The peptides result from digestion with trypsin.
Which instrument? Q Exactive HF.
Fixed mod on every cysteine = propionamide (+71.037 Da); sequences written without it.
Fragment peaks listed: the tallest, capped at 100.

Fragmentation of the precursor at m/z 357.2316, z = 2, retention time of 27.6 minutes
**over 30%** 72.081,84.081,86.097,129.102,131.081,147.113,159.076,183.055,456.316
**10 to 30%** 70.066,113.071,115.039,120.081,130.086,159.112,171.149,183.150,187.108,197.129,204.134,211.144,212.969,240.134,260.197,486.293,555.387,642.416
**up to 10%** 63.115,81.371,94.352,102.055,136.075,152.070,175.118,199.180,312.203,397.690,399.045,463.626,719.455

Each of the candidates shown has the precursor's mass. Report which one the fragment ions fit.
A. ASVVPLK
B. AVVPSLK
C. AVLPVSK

(A)
Looking at matched b and y ions, we get 6 for A, 3 for B and 2 for C.

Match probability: 0.95
Interpreted peaks: 70.066 P immonium, 72.081 V immonium, 84.081 K-NH3 immonium, 86.097 L/I immonium, 129.102 y1-H2O+, 130.086 y1-NH3+, 131.081 a2+, 147.113 y1+, 159.076 b2+, 159.112 internal-SV-CO, 183.150 internal-PL-CO, 187.108 internal-SV, 197.129 internal-VP, 211.144 internal-PL, 240.134 b3-H2O+, 260.197 y2+, 456.316 y4+, 555.387 y5+, 642.416 y6+